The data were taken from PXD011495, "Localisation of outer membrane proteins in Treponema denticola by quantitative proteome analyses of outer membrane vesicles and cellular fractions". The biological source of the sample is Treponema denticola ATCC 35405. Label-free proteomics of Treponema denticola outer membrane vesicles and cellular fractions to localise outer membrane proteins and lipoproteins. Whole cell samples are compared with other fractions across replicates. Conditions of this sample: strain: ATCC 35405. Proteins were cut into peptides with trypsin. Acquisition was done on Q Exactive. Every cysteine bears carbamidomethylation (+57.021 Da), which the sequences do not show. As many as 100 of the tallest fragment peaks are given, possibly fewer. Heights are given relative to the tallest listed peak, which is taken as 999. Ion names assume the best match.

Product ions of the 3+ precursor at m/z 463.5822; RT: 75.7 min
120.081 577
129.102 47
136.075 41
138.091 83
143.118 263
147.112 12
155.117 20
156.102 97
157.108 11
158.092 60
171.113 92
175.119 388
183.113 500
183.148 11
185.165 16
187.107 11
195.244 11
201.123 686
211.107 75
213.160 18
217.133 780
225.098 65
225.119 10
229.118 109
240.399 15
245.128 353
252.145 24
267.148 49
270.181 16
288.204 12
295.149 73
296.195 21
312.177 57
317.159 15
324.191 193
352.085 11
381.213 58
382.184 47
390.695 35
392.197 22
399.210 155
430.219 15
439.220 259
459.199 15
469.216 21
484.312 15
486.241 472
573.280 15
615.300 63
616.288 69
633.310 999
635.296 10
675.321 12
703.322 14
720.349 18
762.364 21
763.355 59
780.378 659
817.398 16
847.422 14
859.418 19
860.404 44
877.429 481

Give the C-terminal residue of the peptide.
Arginine, written R.

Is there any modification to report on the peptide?
No reportable modification.

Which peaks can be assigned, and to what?
175.12,y1 +R
312.18,y2 +H
399.21,y3 +S
486.24,y4 +S
633.31,y5 +F
317.16,y5²⁺
780.38,y6 +F
390.70,y6²⁺
877.43,y7 +P
439.22,y7²⁺
229.12,b2 +EV
157.11,y1-H2O
158.09,y1-NH3
295.15,y2-NH3
382.18,y3-NH3
469.22,y4-NH3
615.30,y5-H2O
616.29,y5-NH3
762.36,y6-H2O
763.36,y6-NH3
859.42,y7-H2O
860.40,y7-NH3
211.11,b2-H2O
324.19,b3-H2O
381.21,b4-H2O
201.12,a2
143.12,internal LG-CO
171.11,internal LG
185.17,internal VL-CO
213.16,internal VL
217.13,internal PF-CO
225.10,internal SH
245.13,internal PF
270.18,internal VLG
392.20,internal PFF
459.20,internal FSSH
703.32,internal PFFSSH
120.08,immonium F

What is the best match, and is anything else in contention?
EVLGIPFFSSHR, 99%

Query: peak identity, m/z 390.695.
The ion y6²⁺ accounts for m/z 390.695: the last 6 residues (FFSSHR), charge 2+.

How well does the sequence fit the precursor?
Theoretical m/z = 463.5822, thus error = 0.0 ppm.

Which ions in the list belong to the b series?
b2.